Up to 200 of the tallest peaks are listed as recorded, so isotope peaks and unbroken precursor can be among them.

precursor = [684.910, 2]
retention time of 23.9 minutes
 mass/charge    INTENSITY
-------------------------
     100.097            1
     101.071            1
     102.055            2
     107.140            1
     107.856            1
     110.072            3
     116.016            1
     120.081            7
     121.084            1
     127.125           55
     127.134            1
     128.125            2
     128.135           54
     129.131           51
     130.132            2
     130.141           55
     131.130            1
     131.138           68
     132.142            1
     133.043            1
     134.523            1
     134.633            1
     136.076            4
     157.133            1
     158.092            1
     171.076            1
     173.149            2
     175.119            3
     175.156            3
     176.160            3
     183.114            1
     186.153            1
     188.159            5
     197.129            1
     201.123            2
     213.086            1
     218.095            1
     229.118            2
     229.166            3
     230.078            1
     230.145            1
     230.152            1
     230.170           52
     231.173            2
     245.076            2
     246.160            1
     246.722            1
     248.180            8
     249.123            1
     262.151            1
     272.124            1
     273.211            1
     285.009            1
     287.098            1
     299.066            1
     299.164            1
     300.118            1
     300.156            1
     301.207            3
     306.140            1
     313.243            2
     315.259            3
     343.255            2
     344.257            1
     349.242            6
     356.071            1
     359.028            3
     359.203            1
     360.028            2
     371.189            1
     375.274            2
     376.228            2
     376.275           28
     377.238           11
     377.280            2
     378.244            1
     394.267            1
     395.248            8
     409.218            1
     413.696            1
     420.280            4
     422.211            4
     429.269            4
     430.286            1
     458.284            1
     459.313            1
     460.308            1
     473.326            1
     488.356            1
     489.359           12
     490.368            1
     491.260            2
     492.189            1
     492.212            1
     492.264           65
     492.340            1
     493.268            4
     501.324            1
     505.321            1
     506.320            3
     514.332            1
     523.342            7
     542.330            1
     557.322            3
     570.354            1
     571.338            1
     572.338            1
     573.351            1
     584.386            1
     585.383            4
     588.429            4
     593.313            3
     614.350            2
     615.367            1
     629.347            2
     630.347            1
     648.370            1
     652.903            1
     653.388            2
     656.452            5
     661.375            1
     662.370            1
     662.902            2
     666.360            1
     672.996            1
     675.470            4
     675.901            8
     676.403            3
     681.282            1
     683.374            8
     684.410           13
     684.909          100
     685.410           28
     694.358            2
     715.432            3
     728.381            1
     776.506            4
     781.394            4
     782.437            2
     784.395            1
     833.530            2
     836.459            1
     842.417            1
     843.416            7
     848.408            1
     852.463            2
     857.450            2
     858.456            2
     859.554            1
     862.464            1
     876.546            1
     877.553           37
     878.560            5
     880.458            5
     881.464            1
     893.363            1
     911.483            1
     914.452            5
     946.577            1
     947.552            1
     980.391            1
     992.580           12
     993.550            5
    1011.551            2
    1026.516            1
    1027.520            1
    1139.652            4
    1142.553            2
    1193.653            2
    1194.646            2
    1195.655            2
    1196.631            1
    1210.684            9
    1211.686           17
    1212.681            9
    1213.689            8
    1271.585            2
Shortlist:
1. [TMT6plex]-FN[Deamidated]TTSVIK[TMT6plex], probability 99%
Mods: a TMT 6/10/11-plex tag on the N-terminus, deamidation on N2 and a TMT 6/10/11-plex tag on K8; Monoisotopic mass: 1367.8066 Da; Explained intensity: 70%; Protein match: 116 kDa U5 small nuclear ribonucleoprotein component (EFTUD2, Q5F3X4); Location: 582-589; Organism: Gallus gallus; Neutral mass: 1367.805 Da; Order taken from the database: none
Annotated peaks:
120.08  immonium F
121.08  immonium F isotope
127.13  tag reporter
127.13  tag reporter
128.13  tag reporter
128.14  tag reporter
129.13  tag reporter
130.13  tag reporter
130.14  tag reporter
131.13  tag reporter
131.14  tag reporter
132.14  tag reporter isotope
230.17  intact tag
231.17  intact tag isotope
349.24  a(1)
376.28  y(1)
377.24  b(1)
377.28  y(1) isotope
378.24  b(1) isotope
489.36  y(2)
492.26  b(2)
493.27  b(2) isotope
588.43  y(3)
593.31  b(3)
666.36  a(4)
675.90  precursor-H2O^2
676.40  precursor-H2O^2 isotope
684.91  precursor^2
685.41  precursor^2 isotope
694.36  b(4)
776.51  y(5)
781.39  b(5)
852.46  a(6)
877.55  y(6)
878.56  y(6) isotope
880.46  b(6)
881.46  b(6) isotope
992.58  y(7)
993.55  b(7)

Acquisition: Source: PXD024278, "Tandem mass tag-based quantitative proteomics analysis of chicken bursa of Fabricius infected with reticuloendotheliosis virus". Sampled organism(s): Gallus gallus. The sample: strain: specific-pathogen-free chicken; material: bursa of Fabricius; fraction: 5. The digest was prepared with trypsin. How were the spectra acquired? On Q Exactive Plus, using HCD.